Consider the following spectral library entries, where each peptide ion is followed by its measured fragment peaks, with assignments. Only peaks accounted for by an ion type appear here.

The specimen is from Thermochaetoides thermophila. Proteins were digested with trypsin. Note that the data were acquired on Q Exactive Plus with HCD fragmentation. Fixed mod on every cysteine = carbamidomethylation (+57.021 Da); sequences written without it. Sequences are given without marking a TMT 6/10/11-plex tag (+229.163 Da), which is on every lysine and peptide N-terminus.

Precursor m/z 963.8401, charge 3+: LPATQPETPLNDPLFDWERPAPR
    mz[120.080]=34 = imm(F)
    mz[159.091]=31 = imm(W)
    mz[169.096]=28 = internal PA
    mz[175.118]=68 = y1
    mz[226.118]=75 = internal QP
    mz[230.169]=249 = intact tag
    mz[298.683]=48 = y5++
    mz[315.259]=197 = a1
    mz[328.150]=37 = internal PET
    mz[343.253]=302 = b1
    mz[398.202]=53 = internal PATQ
    mz[440.213]=66 = internal PLND
    mz[440.261]=88 = y4
    mz[456.245]=275 = y7++
    mz[511.343]=58 = b3
    mz[596.359]=32 = y5
    mz[612.392]=45 = b4
    mz[683.854]=39 = y11-NH3++
    mz[692.360]=999 = y11++
    mz[722.437]=37 = b5-H2O
    mz[740.450]=194 = b5
    mz[911.488]=118 = y7
    mz[911.960]=53 = y15++
    mz[953.487]=34 = y16-H2O++
    mz[966.541]=49 = b7
    mz[1067.580]=60 = b8
    mz[1075.534]=137 = y18++
    mz[1274.128]=326 = y22++
    mz[1349.669]=28 = b22-NH3++
    mz[1366.692]=123 = y11-NH3
    mz[1383.710]=179 = y11
    mz[1489.756]=28 = b12-NH3
    mz[1506.784]=111 = b12
P(correct): 99%

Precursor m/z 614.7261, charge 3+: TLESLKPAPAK
    mz[230.170]=717 = intact tag
    mz[331.218]=108 = b1
    mz[376.275]=576 = y1
    mz[444.301]=97 = b2
    mz[447.312]=63 = y2
    mz[535.360]=151 = y6++
    mz[544.364]=620 = y3
    mz[565.862]=999 = b6++
    mz[573.343]=181 = b3
    mz[608.723]=129 = parent-H2O+++
    mz[635.420]=143 = y8++
    mz[649.907]=348 = b8++
    mz[660.375]=83 = b4
    mz[699.940]=85 = y9++
    mz[712.455]=952 = y5
    mz[756.484]=136 = y10++
    mz[773.460]=113 = b5
    mz[1130.717]=76 = b6
P(correct): 99%